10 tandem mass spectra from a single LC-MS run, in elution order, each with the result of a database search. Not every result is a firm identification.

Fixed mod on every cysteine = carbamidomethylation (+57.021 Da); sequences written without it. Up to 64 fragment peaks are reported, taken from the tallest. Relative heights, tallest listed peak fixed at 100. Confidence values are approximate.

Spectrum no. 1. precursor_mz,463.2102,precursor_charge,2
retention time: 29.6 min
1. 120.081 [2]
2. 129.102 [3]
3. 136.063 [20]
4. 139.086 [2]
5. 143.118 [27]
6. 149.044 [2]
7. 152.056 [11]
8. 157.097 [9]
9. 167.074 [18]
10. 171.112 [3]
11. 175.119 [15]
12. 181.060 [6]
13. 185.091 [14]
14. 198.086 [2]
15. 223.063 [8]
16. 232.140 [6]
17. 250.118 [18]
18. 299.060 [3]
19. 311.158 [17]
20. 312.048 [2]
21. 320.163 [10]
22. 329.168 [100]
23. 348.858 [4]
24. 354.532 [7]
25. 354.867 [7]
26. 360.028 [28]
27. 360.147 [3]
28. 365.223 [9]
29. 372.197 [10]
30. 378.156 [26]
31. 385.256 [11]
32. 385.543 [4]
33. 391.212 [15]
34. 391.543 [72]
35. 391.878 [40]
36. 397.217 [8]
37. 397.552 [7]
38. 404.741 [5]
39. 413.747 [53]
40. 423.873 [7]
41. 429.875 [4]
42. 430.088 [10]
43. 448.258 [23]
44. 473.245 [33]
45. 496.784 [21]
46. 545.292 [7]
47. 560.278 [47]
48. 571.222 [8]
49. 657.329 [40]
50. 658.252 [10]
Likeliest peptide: GLPSTAS[+79.9663]GR (possible); GLPST[+79.9663]ASGR (unlikely)
Same sequence; the site is what is uncertain.
Fragment ions under the best match:
ion	m/z
y1	175.119
y2	232.140
y5	571.222
y6	658.252
y7++	378.156
b2	171.112
y4-H3PO4	372.197
y5-H3PO4	473.245
y6-H3PO4	560.278
y7-H3PO4	657.329
y7-H3PO4++	329.168
a2	143.118

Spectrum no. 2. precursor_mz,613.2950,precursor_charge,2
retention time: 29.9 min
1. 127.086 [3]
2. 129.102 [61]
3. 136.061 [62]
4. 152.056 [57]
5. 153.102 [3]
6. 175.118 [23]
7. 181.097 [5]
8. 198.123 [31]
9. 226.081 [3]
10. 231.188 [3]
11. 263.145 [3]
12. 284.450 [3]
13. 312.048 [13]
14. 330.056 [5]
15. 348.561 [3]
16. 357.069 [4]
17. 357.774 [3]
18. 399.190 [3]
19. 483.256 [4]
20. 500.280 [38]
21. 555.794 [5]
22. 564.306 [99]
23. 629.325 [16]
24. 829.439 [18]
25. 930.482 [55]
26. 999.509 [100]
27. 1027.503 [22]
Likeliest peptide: KS[+79.9663]TSLEPVER (probable)
Fragment ions:
ion	m/z
y1	175.118
y4	500.280
y5	629.325
y7	829.439
y8	930.482
y4-NH3	483.256
y9-H3PO4	999.509
b2-H3PO4	198.123
parent-H3PO4++	564.306

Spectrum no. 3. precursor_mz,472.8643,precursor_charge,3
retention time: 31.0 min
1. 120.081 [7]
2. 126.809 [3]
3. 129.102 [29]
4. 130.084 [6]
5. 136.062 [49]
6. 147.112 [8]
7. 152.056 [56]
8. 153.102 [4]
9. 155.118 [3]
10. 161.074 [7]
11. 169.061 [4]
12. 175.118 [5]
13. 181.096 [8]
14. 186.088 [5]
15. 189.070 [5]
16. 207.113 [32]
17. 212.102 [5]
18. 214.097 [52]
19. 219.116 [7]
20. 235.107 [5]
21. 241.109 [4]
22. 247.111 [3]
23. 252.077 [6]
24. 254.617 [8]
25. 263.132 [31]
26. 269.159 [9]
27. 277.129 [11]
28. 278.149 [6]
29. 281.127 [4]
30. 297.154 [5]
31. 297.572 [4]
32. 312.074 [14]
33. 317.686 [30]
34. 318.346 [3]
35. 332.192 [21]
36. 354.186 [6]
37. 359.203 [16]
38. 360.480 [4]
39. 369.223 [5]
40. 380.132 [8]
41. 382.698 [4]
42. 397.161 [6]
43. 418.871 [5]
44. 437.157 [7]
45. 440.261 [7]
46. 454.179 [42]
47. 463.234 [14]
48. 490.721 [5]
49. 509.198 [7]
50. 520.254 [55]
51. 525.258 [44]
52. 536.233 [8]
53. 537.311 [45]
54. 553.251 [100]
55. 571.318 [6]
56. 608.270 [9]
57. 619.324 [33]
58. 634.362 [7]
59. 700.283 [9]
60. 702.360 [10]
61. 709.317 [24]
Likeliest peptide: no reliable match

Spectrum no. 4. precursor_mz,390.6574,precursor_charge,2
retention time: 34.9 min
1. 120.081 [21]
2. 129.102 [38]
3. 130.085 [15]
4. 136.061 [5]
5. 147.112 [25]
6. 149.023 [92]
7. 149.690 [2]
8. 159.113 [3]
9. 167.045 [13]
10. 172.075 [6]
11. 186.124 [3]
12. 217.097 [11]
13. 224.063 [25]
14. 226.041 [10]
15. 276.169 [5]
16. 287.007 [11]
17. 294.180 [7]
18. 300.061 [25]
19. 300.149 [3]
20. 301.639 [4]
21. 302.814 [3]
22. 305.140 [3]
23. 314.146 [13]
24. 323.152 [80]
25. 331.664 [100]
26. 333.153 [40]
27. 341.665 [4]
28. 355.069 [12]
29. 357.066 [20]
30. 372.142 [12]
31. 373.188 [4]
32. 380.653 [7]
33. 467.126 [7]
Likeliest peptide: unassigned

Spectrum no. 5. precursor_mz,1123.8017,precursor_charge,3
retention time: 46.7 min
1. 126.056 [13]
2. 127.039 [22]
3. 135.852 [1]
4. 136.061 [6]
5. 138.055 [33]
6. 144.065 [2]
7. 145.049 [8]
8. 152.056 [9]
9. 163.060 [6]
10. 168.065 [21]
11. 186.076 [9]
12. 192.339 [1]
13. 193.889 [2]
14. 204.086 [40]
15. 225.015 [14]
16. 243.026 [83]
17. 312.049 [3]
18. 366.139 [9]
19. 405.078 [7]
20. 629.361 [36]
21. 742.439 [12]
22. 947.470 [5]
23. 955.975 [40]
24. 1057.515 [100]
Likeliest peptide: none found

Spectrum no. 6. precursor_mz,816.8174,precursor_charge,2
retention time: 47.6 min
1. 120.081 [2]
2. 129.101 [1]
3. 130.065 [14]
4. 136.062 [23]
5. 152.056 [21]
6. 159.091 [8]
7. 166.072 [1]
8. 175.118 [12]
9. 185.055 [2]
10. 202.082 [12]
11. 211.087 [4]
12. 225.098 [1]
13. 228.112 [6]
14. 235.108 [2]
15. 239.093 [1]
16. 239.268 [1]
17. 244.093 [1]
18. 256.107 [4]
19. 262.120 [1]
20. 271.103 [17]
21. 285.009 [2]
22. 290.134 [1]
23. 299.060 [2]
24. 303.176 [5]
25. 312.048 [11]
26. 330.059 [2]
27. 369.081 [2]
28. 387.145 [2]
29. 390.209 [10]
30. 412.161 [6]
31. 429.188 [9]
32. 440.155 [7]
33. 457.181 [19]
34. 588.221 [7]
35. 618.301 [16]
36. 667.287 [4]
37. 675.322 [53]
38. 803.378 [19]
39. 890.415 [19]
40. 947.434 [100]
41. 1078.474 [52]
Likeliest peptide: SNS[+79.9663]WMGSQGPMSQR (confident)
Fragment ions:
ion	m/z
y1	175.118
y2	303.176
y3	390.209
y5	618.301
y6	675.322
y7	803.378
y8	890.415
y9	947.434
y10	1078.474
b2	202.082
b3	369.081
y12-H3PO4++	667.287
b2-NH3	185.055
b3-H3PO4	271.103
b4-H3PO4	457.181
b5-H3PO4	588.221
Imm-W	159.091

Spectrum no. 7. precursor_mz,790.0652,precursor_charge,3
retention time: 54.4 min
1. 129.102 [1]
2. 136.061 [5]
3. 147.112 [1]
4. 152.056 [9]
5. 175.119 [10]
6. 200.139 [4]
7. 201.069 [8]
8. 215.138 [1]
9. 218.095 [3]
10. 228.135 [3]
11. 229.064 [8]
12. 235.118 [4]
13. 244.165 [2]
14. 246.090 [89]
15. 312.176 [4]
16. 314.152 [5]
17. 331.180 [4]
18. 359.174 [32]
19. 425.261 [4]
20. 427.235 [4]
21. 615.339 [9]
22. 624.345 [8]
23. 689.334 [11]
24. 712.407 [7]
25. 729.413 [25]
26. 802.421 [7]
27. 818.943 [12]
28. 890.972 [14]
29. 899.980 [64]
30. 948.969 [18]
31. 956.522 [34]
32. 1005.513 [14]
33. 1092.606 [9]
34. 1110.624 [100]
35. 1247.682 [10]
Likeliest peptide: MNILGSQS[+79.9663]PLHPSTLSTVIHR (likely); MNILGS[+79.9663]QSPLHPSTLSTVIHR (unlikely)
Same sequence; the site is what is uncertain.
Fragment ions under the best match:
ion	m/z
y1	175.119
y2	312.176
y3	425.261
y6	712.407
y10	1110.624
y11	1247.682
y11++	624.345
y13++	729.413
y17++	948.969
y18++	1005.513
b2	246.090
b3	359.174
y10-H2O	1092.606
y11-H2O++	615.339
y17-H3PO4++	899.980
y18-H3PO4++	956.522
b2-NH3	229.064
a2	218.095
a3	331.180
internal NI-CO	200.139
internal TL	215.138
internal NI	228.135
internal HP	235.118

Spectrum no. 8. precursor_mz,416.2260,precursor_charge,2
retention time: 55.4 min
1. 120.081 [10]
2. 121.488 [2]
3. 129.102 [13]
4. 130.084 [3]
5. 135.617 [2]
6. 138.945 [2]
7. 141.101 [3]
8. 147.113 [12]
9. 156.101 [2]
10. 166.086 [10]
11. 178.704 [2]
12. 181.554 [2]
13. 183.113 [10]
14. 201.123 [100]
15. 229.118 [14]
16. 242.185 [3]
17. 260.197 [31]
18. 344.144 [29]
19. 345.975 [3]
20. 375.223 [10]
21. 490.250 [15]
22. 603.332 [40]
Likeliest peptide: DLIDDLK (possible); DLLDDLK (possible)
The I/L forms fit the peaks equally well.
Fragment ions under the best match:
ion	m/z
y1	147.113
y2	260.197
y3	375.223
y4	490.250
y5	603.332
b2	229.118
y1-H2O	129.102
y1-NH3	130.084
y2-H2O	242.185
a2	201.123
internal IDD	344.144

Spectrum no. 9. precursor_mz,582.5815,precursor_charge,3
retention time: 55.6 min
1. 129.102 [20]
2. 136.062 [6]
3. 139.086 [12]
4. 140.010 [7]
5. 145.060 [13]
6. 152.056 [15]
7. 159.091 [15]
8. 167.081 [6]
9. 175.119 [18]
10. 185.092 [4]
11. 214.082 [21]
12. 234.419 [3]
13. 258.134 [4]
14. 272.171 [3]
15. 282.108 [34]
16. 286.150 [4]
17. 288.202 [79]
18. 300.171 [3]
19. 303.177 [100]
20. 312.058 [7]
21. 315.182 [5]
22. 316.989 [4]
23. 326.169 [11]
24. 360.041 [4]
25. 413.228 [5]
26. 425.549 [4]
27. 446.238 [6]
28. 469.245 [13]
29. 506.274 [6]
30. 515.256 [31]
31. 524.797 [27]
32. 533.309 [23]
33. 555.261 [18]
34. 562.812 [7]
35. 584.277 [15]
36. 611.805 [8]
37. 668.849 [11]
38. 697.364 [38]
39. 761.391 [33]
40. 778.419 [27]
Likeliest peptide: unknown

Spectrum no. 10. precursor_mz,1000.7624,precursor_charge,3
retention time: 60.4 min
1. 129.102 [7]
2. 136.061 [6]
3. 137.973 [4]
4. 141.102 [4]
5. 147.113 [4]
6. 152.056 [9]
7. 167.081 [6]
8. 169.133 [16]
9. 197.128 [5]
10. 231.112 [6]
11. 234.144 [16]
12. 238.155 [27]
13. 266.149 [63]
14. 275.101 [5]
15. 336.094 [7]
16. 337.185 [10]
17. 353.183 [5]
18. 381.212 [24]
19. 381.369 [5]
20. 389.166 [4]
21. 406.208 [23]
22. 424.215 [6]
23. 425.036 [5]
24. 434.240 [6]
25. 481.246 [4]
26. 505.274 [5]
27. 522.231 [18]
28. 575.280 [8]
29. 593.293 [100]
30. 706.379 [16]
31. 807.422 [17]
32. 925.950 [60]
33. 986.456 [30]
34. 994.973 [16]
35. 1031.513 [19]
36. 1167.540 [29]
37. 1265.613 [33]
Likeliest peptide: VSS[+79.9663]PVASGMSS[+79.9663]PSGGSTVSFSHTLPDFSK (unlikely); VS[+79.9663]S[+79.9663]PVASGMSSPSGGSTVSFSHTLPDFSK (unlikely); VSS[+79.9663]PVAS[+79.9663]GMSSPSGGSTVSFSHTLPDFSK (unlikely); VSS[+79.9663]PVASGMS[+79.9663]SPSGGSTVSFSHTLPDFSK (unlikely)
Same sequence; the site is what is uncertain.
Fragment ions under the best match:
ion	m/z
y1	147.113
y2	234.144
y3	381.212
y5	593.293
y6	706.379
y7	807.422
y9	1031.513
y11	1265.613
y18++	925.950
y1-H2O	129.102
y5-H2O	575.280
b3-H2O	336.094
b4-H3PO4	353.183
internal PV-CO	169.133
internal PV	197.128

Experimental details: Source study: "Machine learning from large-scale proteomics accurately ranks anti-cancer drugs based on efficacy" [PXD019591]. Species: Homo sapiens. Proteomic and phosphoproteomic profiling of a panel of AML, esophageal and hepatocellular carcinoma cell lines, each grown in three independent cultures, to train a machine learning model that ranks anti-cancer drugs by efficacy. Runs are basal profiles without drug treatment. Experimental condition: material: cancer cell line. Protease for the digest: trypsin. Tandem mass spectra were obtained on Q Exactive Plus.